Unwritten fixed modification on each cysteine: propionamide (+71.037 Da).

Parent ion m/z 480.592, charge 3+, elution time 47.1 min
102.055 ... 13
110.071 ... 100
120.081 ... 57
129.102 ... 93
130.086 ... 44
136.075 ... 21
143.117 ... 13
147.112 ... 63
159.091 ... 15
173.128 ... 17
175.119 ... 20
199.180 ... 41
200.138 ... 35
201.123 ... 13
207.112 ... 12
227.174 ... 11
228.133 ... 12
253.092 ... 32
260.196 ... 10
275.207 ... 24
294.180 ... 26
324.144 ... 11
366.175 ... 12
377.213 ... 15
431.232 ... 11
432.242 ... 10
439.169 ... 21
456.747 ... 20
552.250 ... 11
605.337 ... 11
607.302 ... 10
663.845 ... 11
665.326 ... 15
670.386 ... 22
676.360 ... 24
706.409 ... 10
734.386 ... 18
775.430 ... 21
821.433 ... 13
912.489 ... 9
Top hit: ILDWHVANTDKK [very high, 99%]
Modified residues: none
Formula: C65H102N18O19
Calculated monoisotopic mass: 1438.7569 Da
Explained intensity: 55%
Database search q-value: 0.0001
From protein: Transaldolase (TALDO1, P37837)
Protein positions: 193-204
Species: Homo sapiens
Neutral mass: 1438.754 Da
Peak assignments: H immonium 110.071 | y1-18 129.102 | y1-17 130.086 | y1 147.112 | W immonium 159.091 | a2 199.180 | b2 227.174 | y2 275.207 | int(WH) 324.144 | int(DWH) 439.169 | y8(2+) 456.747 | y10(2+) 607.302 | y11(2+) 663.845 | y6 676.360 | y7 775.430 | y8 912.489

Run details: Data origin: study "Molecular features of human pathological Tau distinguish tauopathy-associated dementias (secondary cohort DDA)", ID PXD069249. The sample was prepared from Homo sapiens. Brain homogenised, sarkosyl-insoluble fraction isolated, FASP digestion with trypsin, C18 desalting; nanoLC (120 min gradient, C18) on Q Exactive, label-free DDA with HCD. Sample conditions: material: brain tissue, Brodmann area 39; extract: sarkosyl-insoluble fraction; clinical group: progressive supranuclear palsy. Proteins were proteolysed with trypsin. Acquired on Q Exactive HF with HCD.